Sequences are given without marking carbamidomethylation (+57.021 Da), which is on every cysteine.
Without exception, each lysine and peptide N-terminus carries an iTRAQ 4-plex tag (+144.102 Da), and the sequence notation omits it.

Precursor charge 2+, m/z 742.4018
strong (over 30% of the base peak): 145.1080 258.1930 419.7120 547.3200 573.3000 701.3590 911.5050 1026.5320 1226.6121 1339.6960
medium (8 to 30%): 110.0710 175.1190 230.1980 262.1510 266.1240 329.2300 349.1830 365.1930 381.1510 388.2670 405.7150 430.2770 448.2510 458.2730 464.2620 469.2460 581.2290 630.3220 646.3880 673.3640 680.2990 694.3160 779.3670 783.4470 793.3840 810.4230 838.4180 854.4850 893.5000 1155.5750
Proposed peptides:
#1 LAEDGAHVVVSSR [99%]
Modified residues: only the fixed ones
Molecular formula: C60[13C]3H106N19[15N]O21
Monoisotopic mass: 1482.7912 Da
Error: -1.5 ppm
Matched intensity: 83%
Bonds covered: 12 of 12
Protein's organism: Mus musculus
Order not shown by the fragments: none
Ion assignments:
  175.1190 y1
  262.1510 y2
  349.1830 y3
  448.2510 y4
  547.3200 y5
  646.3880 y6
  783.4470 y7
  854.4850 y8
  911.5050 y9
  1026.5320 y10
  1155.5750 y11
  1226.6121 y12
  258.1930 b1
  329.2300 b2
  458.2730 b3
  573.3000 b4
  630.3220 b5
  701.3590 b6
  838.4180 b7
  419.7120 b7(2+)
  469.2460 b8(2+)
  893.5000 y9-H2O
  230.1980 a1
  430.2770 a3
  673.3640 a6
  810.4230 a7
  266.1240 GAH internal
  365.1930 GAHV internal
  381.1510 DGAH internal
  110.0710 H immonium
  145.1080 intact tag

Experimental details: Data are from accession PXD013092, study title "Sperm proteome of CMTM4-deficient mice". This sample is of Mus musculus origin. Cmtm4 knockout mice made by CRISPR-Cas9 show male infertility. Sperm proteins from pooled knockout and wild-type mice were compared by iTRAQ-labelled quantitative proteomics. The sample: material: sperm; itraq mix: Cmtm4 knockout and wild type. The proteins were cleaved with trypsin. The measurements were made on Q Exactive.